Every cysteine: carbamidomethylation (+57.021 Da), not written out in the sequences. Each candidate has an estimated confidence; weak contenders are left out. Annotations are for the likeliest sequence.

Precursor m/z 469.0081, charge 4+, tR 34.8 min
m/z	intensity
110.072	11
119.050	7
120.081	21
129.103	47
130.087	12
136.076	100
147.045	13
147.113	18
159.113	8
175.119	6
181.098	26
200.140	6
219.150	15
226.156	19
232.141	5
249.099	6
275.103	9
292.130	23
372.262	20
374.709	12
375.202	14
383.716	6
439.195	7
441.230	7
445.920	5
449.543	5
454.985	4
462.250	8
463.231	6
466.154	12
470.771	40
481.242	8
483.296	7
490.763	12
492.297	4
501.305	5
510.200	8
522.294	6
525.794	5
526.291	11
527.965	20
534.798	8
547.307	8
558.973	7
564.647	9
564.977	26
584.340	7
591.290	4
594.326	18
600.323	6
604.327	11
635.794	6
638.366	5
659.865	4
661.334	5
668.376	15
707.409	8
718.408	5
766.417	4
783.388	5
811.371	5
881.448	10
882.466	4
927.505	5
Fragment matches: {"immonium H": 110.072, "immonium F": 120.081, "y1-H2O+": 129.103, "y1-NH3+": 130.087, "immonium Y": 136.076, "y1+": 147.113, "PK internal": 226.156, "b2-NH3+": 275.103, "b2+": 292.130, "y3+": 372.262, "y6-H2O++": 374.709, "y6-NH3++": 375.202, "y6++": 383.716, "b3+": 439.195, "y7++": 441.230, "y11+++": 445.920, "y4-H2O+": 483.296, "y8++": 490.763, "y4+": 501.305, "DQHE internal": 510.200, "y13+++": 527.965, "y9++": 547.307, "y10++": 604.327, "y5+": 638.366, "y11-NH3++": 659.865, "y11++": 668.376, "y6+": 766.417, "y7+": 881.448}
Assignment: YQFVKNLVDQHEPKK
Chance of being right: 0.99
Modifications: none
Elemental formula: C86H133N23O24
Theoretical neutral mass: 1871.9894 Da
Precursor mass error: +7.4 ppm
Bond coverage: 12 of 14
Species: Homo sapiens
Measured neutral mass: 1872.003 Da
Order taken from the database: Y1-Q2, P13-K14

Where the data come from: The sample was obtained from Homo sapiens. Digestion enzyme: trypsin. Dissociation method: HCD.